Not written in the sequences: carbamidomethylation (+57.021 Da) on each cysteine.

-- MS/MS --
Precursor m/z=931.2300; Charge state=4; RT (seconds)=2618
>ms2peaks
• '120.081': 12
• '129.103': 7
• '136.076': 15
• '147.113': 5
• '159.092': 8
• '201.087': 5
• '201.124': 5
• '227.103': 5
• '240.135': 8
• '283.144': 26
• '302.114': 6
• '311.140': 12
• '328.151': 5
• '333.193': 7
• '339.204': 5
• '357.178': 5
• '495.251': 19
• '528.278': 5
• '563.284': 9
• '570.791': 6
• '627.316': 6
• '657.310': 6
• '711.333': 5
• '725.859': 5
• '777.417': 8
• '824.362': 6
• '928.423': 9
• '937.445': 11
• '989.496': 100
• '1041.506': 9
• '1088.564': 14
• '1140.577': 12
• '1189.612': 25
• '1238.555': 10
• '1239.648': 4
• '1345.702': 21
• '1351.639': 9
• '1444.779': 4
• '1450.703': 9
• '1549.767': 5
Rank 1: YFPETWIWDLVVVNSAGVAEVGVTVPDTITEWK via the M+1 peak (strong)
Modified residues: none
Formula: C176H258N38O51
Explained intensity: 85%
Cleavages seen: 16 of 32
Observed mass: 3720.891 Da (M+1 peak)
Peak assignments:
989.496,y8
283.144,a2
1189.612,y10
1345.702,y12
495.251,y8++
136.076,immonium Y
1088.564,y9
120.081,immonium F
311.140,b2
937.445,b7
1238.555,b9
563.284,y4
1351.639,b10
1450.703,b11
159.092,immonium W
777.417,y6
333.193,y2
129.103,y1-H2O
657.310,internal-PDTITE
627.316,internal-PETWI
302.114,internal-WD
824.362,b6
201.124,internal-VT
357.178,internal-GVAE
1549.767,b12
328.151,internal-PET
227.103,internal-PE
201.087,internal-AE
147.113,y1
1444.779,y13

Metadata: The material is from Homo sapiens. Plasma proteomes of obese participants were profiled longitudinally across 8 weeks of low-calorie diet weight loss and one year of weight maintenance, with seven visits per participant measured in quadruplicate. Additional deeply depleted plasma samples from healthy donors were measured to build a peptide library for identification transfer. Sample conditions: material: blood plasma; clinical group: obesity; extract: undepleted plasma digest. Digestion of the proteins employed trypsin. Fragmented by HCD.